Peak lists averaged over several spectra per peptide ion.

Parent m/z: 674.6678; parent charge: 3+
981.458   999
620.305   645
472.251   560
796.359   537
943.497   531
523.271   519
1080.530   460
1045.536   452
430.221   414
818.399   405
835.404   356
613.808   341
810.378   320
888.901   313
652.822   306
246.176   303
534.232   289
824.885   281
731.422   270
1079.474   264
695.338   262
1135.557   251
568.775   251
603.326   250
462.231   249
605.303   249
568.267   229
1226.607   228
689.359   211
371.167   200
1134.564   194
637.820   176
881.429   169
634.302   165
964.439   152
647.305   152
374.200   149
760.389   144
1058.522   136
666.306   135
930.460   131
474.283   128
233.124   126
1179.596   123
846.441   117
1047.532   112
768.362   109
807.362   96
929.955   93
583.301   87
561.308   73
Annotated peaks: y2 at 246.176, y4 at 474.283, y5 at 603.326, y6 at 731.422, y7 at 846.441, y8 at 943.497, y8++ at 472.251, y9 at 1058.522, y11 at 1226.607, y11++ at 613.808, y12++ at 695.338, y14++ at 824.885, y15++ at 881.429, y16++ at 929.955, y16+++ at 620.305, b3 at 374.200, b4 at 534.232, b6 at 796.359, b8 at 964.439, b9 at 1079.474, b15++ at 888.901, y11-NH3++ at 605.303, a2 at 233.124, a6 at 768.362, internal PLC[Carbamidomethyl] at 371.167, internal PDKEI at 583.301, y16++ isotope at 930.460
Top candidate: YPLC[Carbamidomethyl]VYPADPDKEIDVK
Assignment confidence: 0.99
Mods: carbamidomethylation on C4 | Theoretical neutral mass: 2020.9816 Da

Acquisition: This one is from Zea mays. Fragmentation type: CID.